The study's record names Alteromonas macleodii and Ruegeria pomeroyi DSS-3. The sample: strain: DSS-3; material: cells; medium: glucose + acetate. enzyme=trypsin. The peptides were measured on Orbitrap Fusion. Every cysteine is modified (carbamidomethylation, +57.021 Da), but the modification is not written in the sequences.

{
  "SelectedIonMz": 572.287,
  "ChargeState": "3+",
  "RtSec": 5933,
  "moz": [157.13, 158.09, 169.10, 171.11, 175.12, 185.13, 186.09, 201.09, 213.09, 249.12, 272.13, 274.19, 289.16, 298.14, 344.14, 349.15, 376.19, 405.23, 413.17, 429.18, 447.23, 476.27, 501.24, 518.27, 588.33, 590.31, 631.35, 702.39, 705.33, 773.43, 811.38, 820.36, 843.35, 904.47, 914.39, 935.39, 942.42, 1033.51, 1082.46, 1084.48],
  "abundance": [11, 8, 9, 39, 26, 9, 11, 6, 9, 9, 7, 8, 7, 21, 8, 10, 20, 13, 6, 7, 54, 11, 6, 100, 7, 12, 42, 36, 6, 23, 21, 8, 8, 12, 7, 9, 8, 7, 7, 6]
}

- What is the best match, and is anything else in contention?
  1) AVLDDPAEMAAIAASNR, probability 0.99

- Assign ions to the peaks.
  AI-CO internal 157.13; y1-NH3 158.09; PA internal 169.10; b2 171.11; y1 175.12; AI internal 185.13; AE internal 201.09; DP internal 213.09; y2-NH3 272.13; y2 289.16; PAE internal 298.14; LDD internal 344.14; y3 376.19; DPAE internal 413.17; y4 447.23; y5-NH3 501.24; y5 518.27; y6 631.35; y7 702.39; y8 773.43; b8 811.38; y9 904.47; b9 942.42; y10 1033.51

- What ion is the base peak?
  m/z 518.27 represents y5, namely the last 5 residues (AASNR), charge 1+.

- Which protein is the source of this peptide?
  Methylamine utilization protein MauG, putative (SPO0858, Q5LV44, Ruegeria pomeroyi), residues 371 to 387.

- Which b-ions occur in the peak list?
  b2, b8 and b9.